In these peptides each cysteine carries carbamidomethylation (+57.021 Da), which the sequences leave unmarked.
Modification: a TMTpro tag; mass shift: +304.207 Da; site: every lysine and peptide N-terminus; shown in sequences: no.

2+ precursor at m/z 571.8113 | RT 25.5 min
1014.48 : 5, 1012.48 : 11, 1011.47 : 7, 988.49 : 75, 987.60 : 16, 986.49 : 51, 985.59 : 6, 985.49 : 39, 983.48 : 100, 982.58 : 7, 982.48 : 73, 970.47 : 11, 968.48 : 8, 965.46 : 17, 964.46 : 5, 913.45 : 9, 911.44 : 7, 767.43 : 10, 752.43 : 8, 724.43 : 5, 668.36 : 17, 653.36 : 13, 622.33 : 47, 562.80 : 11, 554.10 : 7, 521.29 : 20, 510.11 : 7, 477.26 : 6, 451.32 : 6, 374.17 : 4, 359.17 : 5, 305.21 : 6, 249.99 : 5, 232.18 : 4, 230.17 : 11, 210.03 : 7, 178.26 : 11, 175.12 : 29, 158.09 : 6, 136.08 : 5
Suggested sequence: TDFVNSR 0.95
Modified residues: only the fixed ones | Molecular formula: C43[13C]7H80N12[15N]2O16 | Monoisotopic mass: 1141.6052 Da | Precursor mass error: +2.5 ppm | Explained intensity: 22% | Backbone bonds with an ion: 4 of 6 | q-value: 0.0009 | Protein's organism: Mus musculus | Observed mass: 1141.608 Da
Peak identities:
1014.48 : 5 = none, 1012.48 : 11 = none, 1011.47 : 7 = none, 988.49 : 75 = none, 987.60 : 16 = none, 986.49 : 51 = none, 985.59 : 6 = none, 985.49 : 39 = none, 983.48 : 100 = none, 982.58 : 7 = none, 982.48 : 73 = none, 970.47 : 11 = none, 968.48 : 8 = none, 965.46 : 17 = none, 964.46 : 5 = none, 913.45 : 9 = none, 911.44 : 7 = none, 767.43 : 10 = b4, 752.43 : 8 = none, 724.43 : 5 = none, 668.36 : 17 = b3, 653.36 : 13 = none, 622.33 : 47 = y5, 562.80 : 11 = prec-18(2+), 554.10 : 7 = none, 521.29 : 20 = b2, 510.11 : 7 = none, 477.26 : 6 = none, 451.32 : 6 = none, 374.17 : 4 = none, 359.17 : 5 = y3-17, 305.21 : 6 = intact tag, 249.99 : 5 = none, 232.18 : 4 = none, 230.17 : 11 = none, 210.03 : 7 = none, 178.26 : 11 = none, 175.12 : 29 = y1, 158.09 : 6 = y1-17, 136.08 : 5 = none

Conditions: Origin (species): Mus musculus. Recorded for this sample: material: heart. Digestion was done with trypsin. MS instrument: Orbitrap Fusion Lumos | fragmentation: HCD.